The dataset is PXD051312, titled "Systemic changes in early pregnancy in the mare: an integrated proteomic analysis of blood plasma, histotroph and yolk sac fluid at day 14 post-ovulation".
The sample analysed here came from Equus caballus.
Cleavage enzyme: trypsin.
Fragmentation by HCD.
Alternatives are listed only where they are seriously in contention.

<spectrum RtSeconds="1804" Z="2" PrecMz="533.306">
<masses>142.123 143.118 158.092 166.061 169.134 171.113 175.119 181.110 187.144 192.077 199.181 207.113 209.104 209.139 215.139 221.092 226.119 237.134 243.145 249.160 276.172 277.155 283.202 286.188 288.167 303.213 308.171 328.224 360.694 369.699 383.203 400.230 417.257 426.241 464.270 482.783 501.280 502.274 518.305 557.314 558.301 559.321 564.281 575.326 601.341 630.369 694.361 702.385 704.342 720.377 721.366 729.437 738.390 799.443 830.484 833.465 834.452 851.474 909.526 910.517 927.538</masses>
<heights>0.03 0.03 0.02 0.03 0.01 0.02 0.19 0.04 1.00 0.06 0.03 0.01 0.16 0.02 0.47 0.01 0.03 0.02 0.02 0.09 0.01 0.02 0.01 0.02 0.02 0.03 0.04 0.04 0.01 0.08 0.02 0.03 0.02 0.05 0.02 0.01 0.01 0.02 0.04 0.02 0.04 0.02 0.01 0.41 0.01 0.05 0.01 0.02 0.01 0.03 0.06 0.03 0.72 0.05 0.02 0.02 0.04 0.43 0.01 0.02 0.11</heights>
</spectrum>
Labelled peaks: 175.119: y1 +R | 303.213: y2 +K | 417.257: y3 +N | 518.305: y4 +T | 575.326: y5 +G | 288.167: y5++ | 738.390: y6 +Y | 369.699: y6++ | 851.474: y7 +I | 426.241: y7++ | 482.783: y8++ +L | 215.139: b2 +TL | 328.224: b3 +I | 158.092: y1-NH3 | 286.188: y2-NH3 | 400.230: y3-NH3 | 501.280: y4-NH3 | 557.314: y5-H2O | 558.301: y5-NH3 | 720.377: y6-H2O | 721.366: y6-NH3 | 360.694: y6-H2O++ | 833.465: y7-H2O | 834.452: y7-NH3 | 187.144: a2 | 221.092: internal-YG | 243.145: internal-NK | 249.160: internal-IY-CO | 277.155: internal-IY
Rank 1: TLIYGTNKR
How sure: near certain
Mods: none; Bonds covered: 8 of 8; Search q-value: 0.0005; Protein match: Immmunoglobulin lambda light chain variable region (IGL, A0A0A1E6E8); Location: 64-72; Protein's organism: Equus caballus; Observed mass: 1064.597 Da
Apparently also in the isolation window: AHVSFKPTVAQQRK, charge 3, m/z 532.97; its peaks: 209.104: b2 | 308.171: b3 | 630.369: y5 | 729.437: y6 | 830.484: y7 | 927.538: y8